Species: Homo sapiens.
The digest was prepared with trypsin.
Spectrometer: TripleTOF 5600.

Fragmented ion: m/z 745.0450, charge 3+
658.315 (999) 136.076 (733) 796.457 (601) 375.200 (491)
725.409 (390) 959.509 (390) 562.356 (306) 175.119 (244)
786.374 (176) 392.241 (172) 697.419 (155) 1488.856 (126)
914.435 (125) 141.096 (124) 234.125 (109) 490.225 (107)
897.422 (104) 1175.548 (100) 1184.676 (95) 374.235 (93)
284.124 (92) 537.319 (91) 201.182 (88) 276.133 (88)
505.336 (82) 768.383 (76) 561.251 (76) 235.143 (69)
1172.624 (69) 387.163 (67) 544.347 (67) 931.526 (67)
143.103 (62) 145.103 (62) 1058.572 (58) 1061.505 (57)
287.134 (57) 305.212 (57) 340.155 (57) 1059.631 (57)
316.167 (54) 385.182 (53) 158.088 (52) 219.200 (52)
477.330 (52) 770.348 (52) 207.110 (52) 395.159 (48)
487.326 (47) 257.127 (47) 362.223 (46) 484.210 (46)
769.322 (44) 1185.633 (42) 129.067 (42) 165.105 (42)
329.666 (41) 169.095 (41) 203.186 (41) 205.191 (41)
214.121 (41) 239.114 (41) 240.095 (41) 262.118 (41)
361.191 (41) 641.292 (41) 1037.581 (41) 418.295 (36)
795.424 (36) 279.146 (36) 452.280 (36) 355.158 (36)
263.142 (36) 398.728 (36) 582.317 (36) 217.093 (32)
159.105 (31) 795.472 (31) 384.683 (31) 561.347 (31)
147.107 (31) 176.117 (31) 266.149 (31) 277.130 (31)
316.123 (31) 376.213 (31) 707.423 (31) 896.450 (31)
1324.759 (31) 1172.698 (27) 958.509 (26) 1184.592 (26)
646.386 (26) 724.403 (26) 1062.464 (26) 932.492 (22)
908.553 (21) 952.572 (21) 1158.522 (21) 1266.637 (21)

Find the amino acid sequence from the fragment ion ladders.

The precursor is at m/z 745.0450, its charge is 3+, and its neutral mass is 2232.113 Da.

y ladder, starting at 19.018 for water plus a proton, read from the C-terminus:
y1 175.119: +156.101 = R
y3 375.200: +200.081 = a gap that could be A + E
y4 490.225: +115.025 = D
y6 658.315: +168.090 = a gap that could be A + P
y7 786.374: +128.059 = Q
y8 914.435: +128.061 = Q
y9 1061.505: +147.070 = F
y10 1175.548: +114.043 = N
Beyond the last y ion, up to the whole peptide (MH+): 1057.57 = a stretch that the mass alone does not identify

b ions: N-terminus first, starting mass one proton (1.007):
b1 392.241: +391.234 = S with the terminal +304.21
b2 505.336: +113.095 = L/I
b3 562.356: +57.020 = G
b4 725.409: +163.053 = Y
b5 796.457: +71.048 = A
b6 959.509: +163.052 = Y
b7 1058.572: +99.063 = V
b8 1172.624: +114.052 = N

Partial sequence: [+304.2054]-SLGYAYVNFQQ[gap 168.090]D[gap 200.081]R. Read L as L or I.

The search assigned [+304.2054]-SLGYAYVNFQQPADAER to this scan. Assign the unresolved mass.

168.090 = PA (calculated 168.090)
200.081 = AE (calculated 200.080)
Its calculated mass is 2232.112 Da, and the precursor gives 2232.113.

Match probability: 99%
Assigned peaks: 175.119 -> y1; 375.200 -> y3; 490.225 -> y4; 658.315 -> y6; 329.666 -> y6²⁺; 786.374 -> y7; 914.435 -> y8; 1061.505 -> y9; 1175.548 -> y10; 392.241 -> b1; 505.336 -> b2; 562.356 -> b3; 725.409 -> b4; 796.457 -> b5; 959.509 -> b6; 1058.572 -> b7; 1172.624 -> b8; 287.134 -> y2-NH3; 641.292 -> y6-NH3; 384.683 -> y7-H2O²⁺; 385.182 -> y7-NH3²⁺; 897.422 -> y8-NH3; 1158.522 -> y10-NH3; 487.326 -> b2-H2O; 544.347 -> b3-H2O; 477.330 -> a2; 697.419 -> a4; 169.095 -> int(PA); 234.125 -> int(NF-CO); 257.127 -> int(QQ); 262.118 -> int(NF); 276.133 -> int(FQ); 284.124 -> int(PAD); 136.076 -> immonium Y; 305.212 -> intact tag